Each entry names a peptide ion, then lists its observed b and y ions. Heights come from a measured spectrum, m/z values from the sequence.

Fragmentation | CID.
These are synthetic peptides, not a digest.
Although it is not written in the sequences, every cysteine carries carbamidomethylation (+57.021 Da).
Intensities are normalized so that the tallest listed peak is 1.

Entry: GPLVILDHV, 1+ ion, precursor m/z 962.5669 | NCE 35
367.234(0.030) b4,370.172(0.050) y3,480.318(0.110) b5,483.256(0.140) y4,593.402(0.100) b6
596.340(0.160) y5,695.409(0.130) y6,708.429(0.170) b7,808.493(0.050) y7,845.488(1.000) b8

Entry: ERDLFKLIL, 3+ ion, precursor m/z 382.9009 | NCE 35
132.102(0.230) y1,243.686(0.010) y4++,245.186(0.020) y2,257.635(0.010) b4++,317.220(0.120) y5++
331.169(0.020) b5++,373.762(0.140) y6++,401.178(0.060) b3,451.758(0.020) b7++,486.365(0.080) y4
508.300(1.000) b8++,509.326(0.520) y8++,514.262(0.040) b4,633.433(0.040) y5,661.330(0.030) b5

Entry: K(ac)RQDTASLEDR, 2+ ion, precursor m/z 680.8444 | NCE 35
290.146(0.360) y2,310.156(0.130) y5++,327.214(0.080) b2,419.188(0.050) y3,453.712(0.010) y8++
455.272(0.030) b3,532.273(0.060) y4,536.275(0.020) b9++,570.299(1.000) b4,595.792(0.030) y10++
619.305(0.110) y5,690.342(0.090) y6,742.384(0.120) b6,791.389(0.950) y7,829.416(0.100) b7
906.416(0.140) y8,942.500(0.150) b8,1034.475(0.200) y9,1071.543(0.680) b9,1186.570(0.770) b10

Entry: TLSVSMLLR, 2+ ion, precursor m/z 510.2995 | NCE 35
175.119(0.032) y1,215.139(0.298) b2,288.203(0.085) y2,302.171(0.053) b3,401.239(0.106) b4
403.234(0.043) y7++,488.271(0.234) b5,532.328(0.085) y4,619.312(0.266) b6,718.428(0.106) y6
732.396(0.032) b7,805.460(1.000) y7,845.480(0.011) b8